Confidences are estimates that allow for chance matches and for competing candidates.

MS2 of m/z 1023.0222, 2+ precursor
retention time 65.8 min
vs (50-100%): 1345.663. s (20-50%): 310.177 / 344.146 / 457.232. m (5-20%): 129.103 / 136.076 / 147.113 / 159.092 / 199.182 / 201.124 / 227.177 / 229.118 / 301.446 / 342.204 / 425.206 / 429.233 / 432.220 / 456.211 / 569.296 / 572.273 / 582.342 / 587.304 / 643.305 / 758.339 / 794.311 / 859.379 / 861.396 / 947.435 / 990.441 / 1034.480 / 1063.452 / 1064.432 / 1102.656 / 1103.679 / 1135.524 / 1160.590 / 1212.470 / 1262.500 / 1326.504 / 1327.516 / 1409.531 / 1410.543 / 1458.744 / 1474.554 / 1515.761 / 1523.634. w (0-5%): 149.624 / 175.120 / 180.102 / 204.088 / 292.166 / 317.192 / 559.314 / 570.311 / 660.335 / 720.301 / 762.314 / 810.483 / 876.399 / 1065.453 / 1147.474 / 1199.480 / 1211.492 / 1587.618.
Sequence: ILSESGLPITSATDLDDAAR
Conf.: 99%
Formula: C86H145N23O34
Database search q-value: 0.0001
Source protein: Succinate--CoA ligase [GDP-forming] subunit beta, mitochondrial (suclg2, F1R7X5)
Position in protein: 404-423
Residues whose order the peaks leave open: S3-S5, P8-I9, T13-D14, L15-D16
Identified fragments: 175.12 is y1, 199.18 is a2, 227.18 is b2, 317.19 is y3, 344.15 is int. DLD, 432.22 is y4, 569.30 is b6-H2O, 587.30 is b6, 643.31 is y6-NH3, 660.34 is y6, 758.34 is y7-NH3, 859.38 is y8-NH3, 876.40 is y8, 947.44 is y9, 1034.48 is y10, 1135.52 is y11, 1345.66 is y13, 1458.74 is y14, 1515.76 is y15

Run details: Sampled organism(s): Danio rerio. Experimental condition: material: gastrointestinal tract. Cleaved with trypsin. The fragmentation method was HCD, and the measurements were made on Q Exactive HF.